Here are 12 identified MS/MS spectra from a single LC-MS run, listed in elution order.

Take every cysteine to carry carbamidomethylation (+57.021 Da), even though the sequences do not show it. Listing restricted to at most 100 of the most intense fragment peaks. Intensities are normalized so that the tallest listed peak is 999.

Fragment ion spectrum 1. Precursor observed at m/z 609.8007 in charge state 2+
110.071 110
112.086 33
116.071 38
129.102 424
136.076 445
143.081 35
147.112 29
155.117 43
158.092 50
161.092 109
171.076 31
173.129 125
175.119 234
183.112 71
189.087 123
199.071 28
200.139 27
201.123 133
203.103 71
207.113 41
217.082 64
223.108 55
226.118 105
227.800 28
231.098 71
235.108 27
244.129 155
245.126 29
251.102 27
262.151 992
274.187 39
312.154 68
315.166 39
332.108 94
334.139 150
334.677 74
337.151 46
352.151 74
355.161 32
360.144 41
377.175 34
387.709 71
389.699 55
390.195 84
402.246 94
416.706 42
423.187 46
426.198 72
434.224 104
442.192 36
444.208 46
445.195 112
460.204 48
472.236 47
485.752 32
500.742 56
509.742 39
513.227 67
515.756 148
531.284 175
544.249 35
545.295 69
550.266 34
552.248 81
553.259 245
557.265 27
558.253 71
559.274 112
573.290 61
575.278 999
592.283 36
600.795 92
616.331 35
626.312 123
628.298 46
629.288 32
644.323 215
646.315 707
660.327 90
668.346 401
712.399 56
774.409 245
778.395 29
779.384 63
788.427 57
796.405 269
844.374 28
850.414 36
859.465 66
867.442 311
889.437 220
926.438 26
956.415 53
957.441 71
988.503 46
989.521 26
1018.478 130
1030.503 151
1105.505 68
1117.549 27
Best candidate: LSEDKAPTDSR (confidence 99%)
Modified residues: none
Formula: C49H83N15O21
Matched intensity: 54%
Bond coverage: 9 of 10
Peak assignments:
m/z 175.12: y1 +R
m/z 262.15: y2 +S
m/z 377.18: y3 +D
m/z 575.28: y5 +PT
m/z 646.32: y6 +A
m/z 774.41: y7 +K
m/z 387.71: y7++
m/z 889.44: y8 +D
m/z 1018.48: y9 +E
m/z 509.74: y9++
m/z 1105.51: y10 +S
m/z 553.26: y10++
m/z 201.12: b2 +LS
m/z 445.20: b4 +ED
m/z 573.29: b5 +K
m/z 644.32: b6 +A
m/z 158.09: y1-NH3
m/z 245.13: y2-NH3
m/z 557.27: y5-H2O
m/z 558.25: y5-NH3
m/z 628.30: y6-H2O
m/z 629.29: y6-NH3
m/z 500.74: y9-H2O++
m/z 544.25: y10-H2O++
m/z 183.11: b2-H2O
m/z 312.15: b3-H2O
m/z 626.31: b6-H2O
m/z 173.13: a2
m/z 545.30: a5
m/z 616.33: a6
m/z 600.80: precursor-H2O++
m/z 189.09: internal SE-CO
m/z 199.07: internal SE-H2O
m/z 200.14: internal KA
m/z 217.08: internal SE
m/z 244.13: internal DK
m/z 315.17: internal DKA
m/z 332.11: internal SED
m/z 444.21: internal EDKA
m/z 460.20: internal SEDK
m/z 112.09: imm R-NH3

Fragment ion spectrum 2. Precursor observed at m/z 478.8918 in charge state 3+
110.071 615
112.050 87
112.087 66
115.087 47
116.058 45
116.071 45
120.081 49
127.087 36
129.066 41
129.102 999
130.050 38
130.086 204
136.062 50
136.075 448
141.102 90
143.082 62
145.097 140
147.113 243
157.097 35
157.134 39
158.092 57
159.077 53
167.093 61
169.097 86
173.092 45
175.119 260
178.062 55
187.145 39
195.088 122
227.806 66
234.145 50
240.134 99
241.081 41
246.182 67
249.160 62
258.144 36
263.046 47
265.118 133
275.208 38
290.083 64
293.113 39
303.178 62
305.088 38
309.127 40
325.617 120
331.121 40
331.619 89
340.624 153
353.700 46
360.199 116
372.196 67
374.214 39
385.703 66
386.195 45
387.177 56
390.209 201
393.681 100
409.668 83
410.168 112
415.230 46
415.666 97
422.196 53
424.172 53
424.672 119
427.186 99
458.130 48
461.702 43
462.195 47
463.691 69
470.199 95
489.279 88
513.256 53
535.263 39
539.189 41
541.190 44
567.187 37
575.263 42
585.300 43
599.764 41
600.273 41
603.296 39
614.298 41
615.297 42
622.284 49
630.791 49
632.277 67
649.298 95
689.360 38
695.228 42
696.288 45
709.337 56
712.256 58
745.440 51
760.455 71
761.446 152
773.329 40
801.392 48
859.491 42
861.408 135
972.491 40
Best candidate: GVECKGDAESVQR (confidence 95%)
Modified residues: only the fixed ones
Formula: C56H95N19O23S
Matched intensity: 21%
Bond coverage: 7 of 12
Peak assignments:
m/z 175.12: y1 +R
m/z 303.18: y2 +Q
m/z 489.28: y4 +SV
m/z 689.36: y6 +AE
m/z 861.41: y8 +GD
m/z 575.26: y10++ +CK
m/z 157.10: b2 +GV
m/z 158.09: y1-NH3
m/z 422.20: y8-H2O++
m/z 129.10: a2
m/z 258.14: a3
m/z 112.09: imm R-NH3

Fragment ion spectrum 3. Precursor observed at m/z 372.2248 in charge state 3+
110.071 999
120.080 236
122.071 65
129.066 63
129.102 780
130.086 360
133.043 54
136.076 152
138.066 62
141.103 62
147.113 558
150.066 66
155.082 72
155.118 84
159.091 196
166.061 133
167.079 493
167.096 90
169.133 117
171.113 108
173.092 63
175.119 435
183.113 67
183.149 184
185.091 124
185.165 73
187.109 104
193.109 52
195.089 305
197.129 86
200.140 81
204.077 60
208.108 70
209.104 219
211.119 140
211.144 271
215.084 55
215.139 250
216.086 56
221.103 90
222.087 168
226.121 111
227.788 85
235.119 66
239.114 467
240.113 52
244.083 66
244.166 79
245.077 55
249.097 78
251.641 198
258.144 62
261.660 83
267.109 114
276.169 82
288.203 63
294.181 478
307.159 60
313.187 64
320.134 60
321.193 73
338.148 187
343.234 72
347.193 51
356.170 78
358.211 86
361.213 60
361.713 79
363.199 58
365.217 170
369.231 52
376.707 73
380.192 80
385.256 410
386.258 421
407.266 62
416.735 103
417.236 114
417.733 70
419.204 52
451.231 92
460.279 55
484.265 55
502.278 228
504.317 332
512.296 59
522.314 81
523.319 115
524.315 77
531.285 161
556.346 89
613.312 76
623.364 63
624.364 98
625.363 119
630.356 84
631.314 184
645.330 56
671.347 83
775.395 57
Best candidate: VPPPAPPSKPK (confidence 90%)
Modified residues: none
Formula: C53H87N13O13
Matched intensity: 18%
Bond coverage: 5 of 10
Peak assignments:
m/z 147.11: y1 +K
m/z 244.17: y2 +P
m/z 556.35: y5 +PSK
m/z 197.13: b2 +VP
m/z 294.18: b3 +P
m/z 129.10: y1-H2O
m/z 130.09: y1-NH3
m/z 276.17: b3-H2O
m/z 169.13: a2

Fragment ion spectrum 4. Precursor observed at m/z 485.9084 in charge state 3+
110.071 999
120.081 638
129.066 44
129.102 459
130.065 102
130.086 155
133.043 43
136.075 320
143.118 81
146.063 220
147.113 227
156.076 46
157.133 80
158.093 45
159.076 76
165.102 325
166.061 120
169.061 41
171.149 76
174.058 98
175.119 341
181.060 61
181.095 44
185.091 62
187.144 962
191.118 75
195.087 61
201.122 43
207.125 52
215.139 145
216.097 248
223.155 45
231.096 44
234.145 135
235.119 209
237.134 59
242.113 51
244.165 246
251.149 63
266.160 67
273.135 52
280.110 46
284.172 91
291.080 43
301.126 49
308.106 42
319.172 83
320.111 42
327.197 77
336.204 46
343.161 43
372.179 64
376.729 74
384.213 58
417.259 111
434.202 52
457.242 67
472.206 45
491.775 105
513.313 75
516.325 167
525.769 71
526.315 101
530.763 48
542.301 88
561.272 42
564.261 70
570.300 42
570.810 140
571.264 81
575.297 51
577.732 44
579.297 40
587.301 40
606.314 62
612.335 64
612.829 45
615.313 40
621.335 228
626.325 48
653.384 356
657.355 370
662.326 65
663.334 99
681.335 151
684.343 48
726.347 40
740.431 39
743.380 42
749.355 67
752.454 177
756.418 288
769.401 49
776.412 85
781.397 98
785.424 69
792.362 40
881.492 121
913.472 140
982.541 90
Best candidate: VVHGWQSSYQHK (confidence 99%)
Modified residues: none
Formula: C66H94N20O18
Matched intensity: 21%
Bond coverage: 7 of 11
Peak assignments:
m/z 147.11: y1 +K
m/z 284.17: y2 +H
m/z 575.30: y4 +YQ
m/z 662.33: y5 +S
m/z 749.36: y6 +S
m/z 336.20: b3 +VVH
m/z 579.30: b5 +GW
m/z 129.10: y1-H2O
m/z 130.09: y1-NH3
m/z 266.16: y2-H2O
m/z 171.15: a2
m/z 110.07: imm H
m/z 136.08: imm Y
Further peaks fit a co-eluting peptide: TLTGTTEVHVNKR, 3+, precursor 485.93. Ions: y1 175.12, b2 215.14, y3 417.26, y4 516.33, y5 653.38, y6 752.45, y7 881.49, y8 982.54

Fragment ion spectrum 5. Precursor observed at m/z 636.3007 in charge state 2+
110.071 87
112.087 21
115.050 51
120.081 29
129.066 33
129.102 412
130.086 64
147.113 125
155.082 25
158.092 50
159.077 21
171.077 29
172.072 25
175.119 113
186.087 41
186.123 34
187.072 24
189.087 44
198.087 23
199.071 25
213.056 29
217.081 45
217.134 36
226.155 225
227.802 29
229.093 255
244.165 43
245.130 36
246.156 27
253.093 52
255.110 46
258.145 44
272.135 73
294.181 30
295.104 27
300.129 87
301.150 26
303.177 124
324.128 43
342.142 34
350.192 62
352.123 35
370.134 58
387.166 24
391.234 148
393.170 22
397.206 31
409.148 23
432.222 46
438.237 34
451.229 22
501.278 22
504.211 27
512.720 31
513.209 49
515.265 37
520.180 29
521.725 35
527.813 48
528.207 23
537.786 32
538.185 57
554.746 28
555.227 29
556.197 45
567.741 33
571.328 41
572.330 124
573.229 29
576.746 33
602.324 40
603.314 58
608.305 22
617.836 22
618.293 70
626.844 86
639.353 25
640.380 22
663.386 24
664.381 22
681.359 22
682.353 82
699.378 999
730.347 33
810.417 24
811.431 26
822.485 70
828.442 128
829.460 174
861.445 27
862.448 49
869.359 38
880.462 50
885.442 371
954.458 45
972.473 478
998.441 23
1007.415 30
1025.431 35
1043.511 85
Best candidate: GGNASGEPGLEQR (confidence 99%)
Modified residues: none
Formula: C50H82N18O21
Matched intensity: 47%
Bond coverage: 9 of 12
Peak assignments:
m/z 175.12: y1 +R
m/z 303.18: y2 +Q
m/z 432.22: y3 +E
m/z 602.32: y5 +GL
m/z 699.38: y6 +P
m/z 350.19: y6++
m/z 885.44: y8 +GE
m/z 972.47: y9 +S
m/z 1043.51: y10 +A
m/z 115.05: b2 +GG
m/z 229.09: b3 +N
m/z 300.13: b4 +A
m/z 573.23: b7 +SGE
m/z 158.09: y1-NH3
m/z 682.35: y6-NH3
m/z 810.42: y7-H2O
m/z 954.46: y9-H2O
m/z 370.13: b5-NH3
m/z 556.20: b7-NH3
m/z 272.14: a4
m/z 155.08: internal PG
m/z 159.08: internal AS
m/z 172.07: internal GN
m/z 186.09: internal NA
m/z 187.07: internal GE
m/z 397.21: internal EPGL
m/z 112.09: imm R-NH3

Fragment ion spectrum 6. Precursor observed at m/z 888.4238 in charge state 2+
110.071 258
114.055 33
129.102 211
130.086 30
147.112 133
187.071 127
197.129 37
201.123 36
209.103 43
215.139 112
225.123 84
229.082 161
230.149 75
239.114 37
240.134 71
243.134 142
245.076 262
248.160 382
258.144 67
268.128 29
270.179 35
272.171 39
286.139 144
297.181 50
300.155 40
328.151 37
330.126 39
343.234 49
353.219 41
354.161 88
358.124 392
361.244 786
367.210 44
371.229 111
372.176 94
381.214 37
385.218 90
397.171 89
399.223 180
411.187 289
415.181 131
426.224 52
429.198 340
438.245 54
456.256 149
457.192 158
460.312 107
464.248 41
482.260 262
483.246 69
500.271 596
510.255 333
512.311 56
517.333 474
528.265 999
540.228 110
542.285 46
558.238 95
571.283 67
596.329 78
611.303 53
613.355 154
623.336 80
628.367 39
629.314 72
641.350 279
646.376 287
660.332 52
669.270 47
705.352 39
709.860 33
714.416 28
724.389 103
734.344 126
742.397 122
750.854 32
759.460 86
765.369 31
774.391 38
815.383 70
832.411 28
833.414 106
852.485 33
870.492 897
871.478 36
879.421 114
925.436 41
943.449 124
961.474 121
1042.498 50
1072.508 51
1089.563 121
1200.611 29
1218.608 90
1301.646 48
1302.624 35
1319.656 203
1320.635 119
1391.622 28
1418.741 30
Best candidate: (ac)-ADEVTEKQVYDAHTK (confidence 99%)
Modified residues: acetylation on the N-terminus
Formula: C76H118N20O29
Matched intensity: 31%
Bond coverage: 14 of 14
Peak assignments:
m/z 147.11: y1 +K
m/z 248.16: y2 +T
m/z 385.22: y3 +H
m/z 456.26: y4 +A
m/z 571.28: y5 +D
m/z 734.34: y6 +Y
m/z 833.41: y7 +V
m/z 961.47: y8 +Q
m/z 1089.56: y9 +K
m/z 1218.61: y10 +E
m/z 1319.66: y11 +T
m/z 660.33: y11++
m/z 709.86: y12++ +V
m/z 774.39: y13++ +E
m/z 114.06: b1 +(ac)-A
m/z 229.08: b2 +D
m/z 358.12: b3 +E
m/z 457.19: b4 +V
m/z 558.24: b5 +T
m/z 815.38: b7 +EK
m/z 1042.50: b9 +QV
m/z 1391.62: b12 +YDA
m/z 129.10: y1-H2O
m/z 130.09: y1-NH3
m/z 230.15: y2-H2O
m/z 367.21: y3-H2O
m/z 438.25: y4-H2O
m/z 1301.65: y11-H2O
m/z 1302.62: y11-NH3
m/z 540.23: b5-H2O
m/z 669.27: b6-H2O
m/z 330.13: a3
m/z 429.20: a4
m/z 879.42: precursor-H2O++
m/z 110.07: imm H

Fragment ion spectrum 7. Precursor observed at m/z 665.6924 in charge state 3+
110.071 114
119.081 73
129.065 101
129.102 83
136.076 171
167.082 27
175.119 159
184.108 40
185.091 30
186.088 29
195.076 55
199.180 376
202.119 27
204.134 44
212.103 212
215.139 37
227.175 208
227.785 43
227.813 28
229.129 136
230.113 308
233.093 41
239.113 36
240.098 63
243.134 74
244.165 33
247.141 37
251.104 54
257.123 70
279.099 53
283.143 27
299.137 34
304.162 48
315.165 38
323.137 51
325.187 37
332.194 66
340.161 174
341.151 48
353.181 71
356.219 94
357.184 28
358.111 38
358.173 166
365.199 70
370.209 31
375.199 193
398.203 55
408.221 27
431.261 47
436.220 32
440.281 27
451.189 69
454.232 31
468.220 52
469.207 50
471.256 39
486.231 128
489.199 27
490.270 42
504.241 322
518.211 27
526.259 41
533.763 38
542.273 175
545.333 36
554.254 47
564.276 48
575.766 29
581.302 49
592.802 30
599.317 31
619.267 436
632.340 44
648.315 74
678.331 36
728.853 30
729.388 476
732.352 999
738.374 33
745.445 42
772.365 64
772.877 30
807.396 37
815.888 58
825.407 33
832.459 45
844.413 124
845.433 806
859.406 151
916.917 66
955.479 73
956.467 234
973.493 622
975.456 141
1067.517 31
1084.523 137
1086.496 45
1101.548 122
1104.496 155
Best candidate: DISHSVVSPAAVSPAHPVPK (confidence 90%)
Modified residues: none
Formula: C89H143N25O27
Matched intensity: 4%
Bond coverage: 6 of 19
Peak assignments:
m/z 244.17: y2 +PK
m/z 440.28: y4 +PV
m/z 745.45: y7 +PAH
m/z 832.46: y8 +S
m/z 738.37: b7
m/z 825.41: b8 +S
m/z 129.10: y1-H2O
m/z 408.22: y8-NH3++
m/z 807.40: b8-H2O
m/z 110.07: imm H
Further peaks fit a co-eluting peptide: GATQQILDEAER, 2+, precursor 665.83. Ions: b2 129.07, y1 175.12, b3 230.11, y2 304.16, b4 358.17, y3 375.20, b5 486.23, y4 504.24, b6 599.32, y5 619.27, y6 732.35, y7 845.43, b9 956.47, y8 973.49, y9 1101.55

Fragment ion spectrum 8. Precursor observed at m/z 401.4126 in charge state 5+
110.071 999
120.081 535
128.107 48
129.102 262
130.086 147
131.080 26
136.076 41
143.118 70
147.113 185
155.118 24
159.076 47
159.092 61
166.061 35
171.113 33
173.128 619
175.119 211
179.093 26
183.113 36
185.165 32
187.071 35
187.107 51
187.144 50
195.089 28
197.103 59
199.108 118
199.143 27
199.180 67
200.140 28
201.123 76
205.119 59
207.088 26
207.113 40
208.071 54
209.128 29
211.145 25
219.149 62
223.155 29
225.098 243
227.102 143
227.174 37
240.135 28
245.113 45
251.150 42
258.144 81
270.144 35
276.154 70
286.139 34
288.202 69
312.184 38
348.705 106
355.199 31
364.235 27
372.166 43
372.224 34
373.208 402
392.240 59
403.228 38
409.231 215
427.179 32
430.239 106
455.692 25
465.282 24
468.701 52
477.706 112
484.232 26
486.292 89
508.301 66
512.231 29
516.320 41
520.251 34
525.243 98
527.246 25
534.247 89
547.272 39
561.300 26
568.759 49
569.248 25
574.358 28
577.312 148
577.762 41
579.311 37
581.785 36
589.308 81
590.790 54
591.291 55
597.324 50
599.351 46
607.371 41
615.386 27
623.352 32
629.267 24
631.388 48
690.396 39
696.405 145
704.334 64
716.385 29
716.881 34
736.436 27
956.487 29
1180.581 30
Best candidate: SLSHFSAGEHTILHLPEK (confidence 99%)
Modified residues: none
Formula: C90H139N25O27
Matched intensity: 59%
Bond coverage: 10 of 17
Peak assignments:
m/z 147.11: y1 +K
m/z 276.15: y2 +E
m/z 373.21: y3 +P
m/z 187.11: y3++
m/z 486.29: y4 +L
m/z 623.35: y5 +H
m/z 312.18: y5++
m/z 736.44: y6 +L
m/z 716.39: y13++
m/z 201.12: b2 +SL
m/z 527.25: b10++
m/z 577.76: b11++ +T
m/z 129.10: y1-H2O
m/z 130.09: y1-NH3
m/z 258.14: y2-H2O
m/z 355.20: y3-H2O
m/z 183.11: b2-H2O
m/z 270.14: b3-H2O
m/z 568.76: b11-H2O++
m/z 173.13: a2
m/z 131.08: internal SA-CO
m/z 159.08: internal SA
m/z 187.07: internal GE
m/z 197.10: internal SH-CO
m/z 199.11: internal PE-CO
m/z 199.18: internal IL-CO
m/z 207.09: internal SH-H2O
m/z 211.15: internal LP
m/z 223.16: internal LH-CO
m/z 225.10: internal SH
m/z 227.10: internal PE
m/z 227.17: internal IL
m/z 251.15: internal LH
m/z 364.24: internal ILH
m/z 372.17: internal SHF
m/z 465.28: internal HTIL
m/z 110.07: imm H
m/z 120.08: imm F
m/z 716.88: y13++ isotope

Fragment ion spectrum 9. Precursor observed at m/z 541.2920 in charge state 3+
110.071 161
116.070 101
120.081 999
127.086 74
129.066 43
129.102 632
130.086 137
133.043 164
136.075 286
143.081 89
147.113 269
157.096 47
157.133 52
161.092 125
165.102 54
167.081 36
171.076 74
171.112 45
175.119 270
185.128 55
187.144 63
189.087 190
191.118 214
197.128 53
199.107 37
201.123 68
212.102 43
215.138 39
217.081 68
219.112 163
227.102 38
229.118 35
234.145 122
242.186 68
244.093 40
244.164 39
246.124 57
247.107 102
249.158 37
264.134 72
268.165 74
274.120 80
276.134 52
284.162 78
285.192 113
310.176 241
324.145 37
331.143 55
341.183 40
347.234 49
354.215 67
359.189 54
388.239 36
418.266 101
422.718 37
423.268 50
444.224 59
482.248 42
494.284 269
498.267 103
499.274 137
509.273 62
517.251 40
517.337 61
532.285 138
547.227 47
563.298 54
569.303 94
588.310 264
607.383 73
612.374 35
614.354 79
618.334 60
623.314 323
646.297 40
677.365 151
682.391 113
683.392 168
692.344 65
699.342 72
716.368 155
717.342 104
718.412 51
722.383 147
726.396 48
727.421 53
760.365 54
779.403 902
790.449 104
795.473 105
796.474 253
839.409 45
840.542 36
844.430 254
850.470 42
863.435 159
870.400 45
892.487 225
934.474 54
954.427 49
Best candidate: LKQELCDQIAIYK (confidence 90%)
Modified residues: only the fixed ones
Formula: C72H120N18O22S
Matched intensity: 18%
Bond coverage: 8 of 12
Peak assignments:
m/z 147.11: y1 +K
m/z 310.18: y2 +Y
m/z 423.27: y3 +I
m/z 607.38: y5 +IA
m/z 850.47: y7 +DQ
m/z 242.19: b2 +LK
m/z 612.37: b5 +QEL
m/z 444.22: b7++ +CD
m/z 129.10: y1-H2O
m/z 130.09: y1-NH3
m/z 718.41: y6-NH3
m/z 870.40: b7-NH3
m/z 133.04: imm C(cam)
m/z 136.08: imm Y

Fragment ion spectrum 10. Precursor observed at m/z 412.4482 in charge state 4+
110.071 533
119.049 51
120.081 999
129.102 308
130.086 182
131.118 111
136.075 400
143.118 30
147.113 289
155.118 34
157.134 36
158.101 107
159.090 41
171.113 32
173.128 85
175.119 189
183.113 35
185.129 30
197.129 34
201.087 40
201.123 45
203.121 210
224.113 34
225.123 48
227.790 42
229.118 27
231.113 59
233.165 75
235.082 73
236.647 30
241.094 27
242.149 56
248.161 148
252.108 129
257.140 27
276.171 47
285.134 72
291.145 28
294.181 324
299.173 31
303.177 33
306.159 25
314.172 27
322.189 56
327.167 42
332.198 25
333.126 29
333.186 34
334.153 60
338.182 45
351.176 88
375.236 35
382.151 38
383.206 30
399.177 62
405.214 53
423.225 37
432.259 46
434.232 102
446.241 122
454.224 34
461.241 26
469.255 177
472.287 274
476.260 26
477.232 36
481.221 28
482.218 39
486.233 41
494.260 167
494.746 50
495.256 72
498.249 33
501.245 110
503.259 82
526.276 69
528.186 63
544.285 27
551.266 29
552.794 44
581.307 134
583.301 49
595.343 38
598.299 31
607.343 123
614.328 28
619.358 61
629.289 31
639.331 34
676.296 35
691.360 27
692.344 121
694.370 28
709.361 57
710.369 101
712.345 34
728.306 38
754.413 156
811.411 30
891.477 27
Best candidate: YSLHGSMDHFPSLR (confidence 90%)
Modified residues: none
Formula: C73H107N21O21S
Matched intensity: 31%
Bond coverage: 5 of 13
Peak assignments:
m/z 175.12: y1 +R
m/z 375.24: y3 +SL
m/z 472.29: y4 +P
m/z 236.65: y4++
m/z 619.36: y5 +F
m/z 501.25: b4
m/z 338.18: internal SLH
m/z 110.07: imm H
m/z 120.08: imm F
m/z 136.08: imm Y
Further peaks fit a co-eluting peptide: MVNHFIAEFK, 3+, precursor 412.55. Ions: y1 147.11, y2 294.18, y3 423.23, b4 482.22, y4 494.26, y5 607.34, b5 629.29, y6 754.41, y7 891.48

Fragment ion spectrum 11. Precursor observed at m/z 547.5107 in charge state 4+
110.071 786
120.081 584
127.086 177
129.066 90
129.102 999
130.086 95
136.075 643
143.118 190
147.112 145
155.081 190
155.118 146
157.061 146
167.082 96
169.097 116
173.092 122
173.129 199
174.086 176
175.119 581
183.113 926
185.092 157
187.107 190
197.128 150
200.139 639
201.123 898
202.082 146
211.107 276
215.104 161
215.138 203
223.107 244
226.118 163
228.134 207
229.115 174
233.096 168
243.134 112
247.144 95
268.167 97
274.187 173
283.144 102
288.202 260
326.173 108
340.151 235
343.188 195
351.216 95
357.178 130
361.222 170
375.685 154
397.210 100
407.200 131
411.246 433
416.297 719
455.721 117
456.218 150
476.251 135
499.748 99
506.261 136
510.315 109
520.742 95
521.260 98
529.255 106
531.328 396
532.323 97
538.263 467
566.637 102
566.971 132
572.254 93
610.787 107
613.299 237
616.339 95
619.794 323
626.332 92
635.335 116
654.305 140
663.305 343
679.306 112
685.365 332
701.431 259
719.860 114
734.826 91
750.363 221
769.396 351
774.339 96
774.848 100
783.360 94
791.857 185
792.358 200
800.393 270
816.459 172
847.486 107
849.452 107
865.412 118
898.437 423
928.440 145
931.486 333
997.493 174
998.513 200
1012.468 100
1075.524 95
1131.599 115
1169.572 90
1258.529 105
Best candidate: VDVKYPQVDMFDHHDSVR (confidence 99%)
Modified residues: none
Formula: C96H143N27O30S
Matched intensity: 26%
Bond coverage: 12 of 17
Peak assignments:
m/z 175.12: y1 +R
m/z 274.19: y2 +V
m/z 361.22: y3 +S
m/z 476.25: y4 +D
m/z 613.30: y5 +H
m/z 750.36: y6 +H
m/z 375.69: y6++
m/z 1012.47: y8 +FD
m/z 572.25: y9++ +M
m/z 1258.53: y10 +D
m/z 679.31: y11++ +V
m/z 791.86: y13++ +PQ
m/z 215.10: b2 +VD
m/z 734.83: y12-NH3++
m/z 928.44: y15-H2O++
m/z 685.37: b6-NH3
m/z 343.19: b6-NH3++
m/z 187.11: a2
m/z 506.26: internal DVKY
m/z 110.07: imm H
m/z 120.08: imm F
m/z 136.08: imm Y
m/z 792.36: y13++ isotope
Further peaks fit a co-eluting peptide: EVEMGPFKHTVDDGLDIRK, 4+, precursor 547.27. Ions: y1 147.11, y3 416.30, y4 531.33, y6 701.43, y7 816.46, y8 931.49, y10 1131.60

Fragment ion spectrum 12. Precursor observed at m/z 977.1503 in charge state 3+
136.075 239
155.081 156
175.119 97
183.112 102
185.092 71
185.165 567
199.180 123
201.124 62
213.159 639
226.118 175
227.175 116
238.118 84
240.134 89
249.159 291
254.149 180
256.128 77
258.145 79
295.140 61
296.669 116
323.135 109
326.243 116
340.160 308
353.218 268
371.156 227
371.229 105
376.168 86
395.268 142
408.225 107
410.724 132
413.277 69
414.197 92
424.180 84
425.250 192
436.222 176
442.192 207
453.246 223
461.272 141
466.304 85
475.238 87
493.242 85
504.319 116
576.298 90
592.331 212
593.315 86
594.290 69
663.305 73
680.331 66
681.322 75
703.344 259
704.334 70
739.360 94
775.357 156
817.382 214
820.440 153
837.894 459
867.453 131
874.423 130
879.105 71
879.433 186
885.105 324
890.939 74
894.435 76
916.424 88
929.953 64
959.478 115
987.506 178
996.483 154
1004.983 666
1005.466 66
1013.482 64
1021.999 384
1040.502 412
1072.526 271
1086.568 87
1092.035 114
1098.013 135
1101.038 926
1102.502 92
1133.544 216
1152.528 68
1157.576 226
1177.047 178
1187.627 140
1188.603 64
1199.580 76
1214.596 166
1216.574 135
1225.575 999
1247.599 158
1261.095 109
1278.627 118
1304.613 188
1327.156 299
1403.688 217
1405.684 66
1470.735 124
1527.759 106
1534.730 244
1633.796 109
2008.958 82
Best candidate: YIPGANLGTSPALPGDEAAGAADLDNRFR (confidence 99%)
Modified residues: none
Formula: C127H197N37O43
Matched intensity: 34%
Bond coverage: 14 of 28
Peak assignments:
m/z 175.12: y1 +R
m/z 592.33: y4 +NRF
m/z 296.67: y4++
m/z 820.44: y6 +LD
m/z 410.72: y6++
m/z 1405.68: y13
m/z 703.34: y13++
m/z 837.89: y16++ +PGD
m/z 894.44: y17++ +L
m/z 929.95: y18++ +A
m/z 1022.00: y20++ +SP
m/z 1072.53: y21++ +T
m/z 1101.04: y22++ +G
m/z 1157.58: y23++ +L
m/z 1214.60: y24++ +N
m/z 1278.63: y26++ +GA
m/z 1327.16: y27++ +P
m/z 885.11: y27+++
m/z 1013.48: y20-NH3++
m/z 1092.04: y22-H2O++
m/z 249.16: a2
m/z 226.12: internal PGA
m/z 238.12: internal SPA-H2O
m/z 256.13: internal SPA
m/z 340.16: internal PGAN
m/z 453.25: internal PGANL
m/z 136.08: imm Y

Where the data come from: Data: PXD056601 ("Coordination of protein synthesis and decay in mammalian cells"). Taxon: Mus musculus. Enzyme used for proteolysis: trypsin. MS instrument: Orbitrap Exploris 480 | fragmentation: HCD.